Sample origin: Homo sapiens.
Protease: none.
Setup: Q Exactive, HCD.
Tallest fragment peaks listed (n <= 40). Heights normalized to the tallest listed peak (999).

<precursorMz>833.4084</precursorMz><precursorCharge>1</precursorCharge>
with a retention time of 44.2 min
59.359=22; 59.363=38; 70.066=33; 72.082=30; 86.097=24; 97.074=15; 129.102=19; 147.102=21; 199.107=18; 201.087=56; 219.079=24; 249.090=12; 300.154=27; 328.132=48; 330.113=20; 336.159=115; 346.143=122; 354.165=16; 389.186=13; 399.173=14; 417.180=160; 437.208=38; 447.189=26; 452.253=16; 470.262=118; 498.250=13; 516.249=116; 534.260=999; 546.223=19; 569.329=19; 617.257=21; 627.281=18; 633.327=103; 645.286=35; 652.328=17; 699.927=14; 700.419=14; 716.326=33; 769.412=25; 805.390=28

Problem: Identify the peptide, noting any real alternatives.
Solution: AEVPTM(ox)AV (high, 99%)

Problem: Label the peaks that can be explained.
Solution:
m/z 534.260: y5
m/z 417.180: PTM(ox)A internal
m/z 346.143: PTM(ox) internal
m/z 470.262: a5
m/z 516.249: y5-18
m/z 336.159: y3
m/z 633.327: y6
m/z 201.087: b2
m/z 328.132: PTM(ox)-18 internal
m/z 437.208: y4
m/z 645.286: b6
m/z 716.326: b7
m/z 70.066: immonium P
m/z 72.082: immonium V
m/z 300.154: b3
m/z 769.412: prec-64
m/z 219.079: M(ox)A internal
m/z 569.329: y6-64
m/z 199.107: PT internal
m/z 627.281: b6-18
m/z 652.328: b7-64
m/z 498.250: b5
m/z 249.090: TM(ox) internal

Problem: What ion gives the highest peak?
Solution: m/z 534.260, ion y5, the last 5 residues (PTMAV), charge 1+.

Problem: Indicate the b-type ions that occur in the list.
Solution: b2, b3, b5, b6 and b7.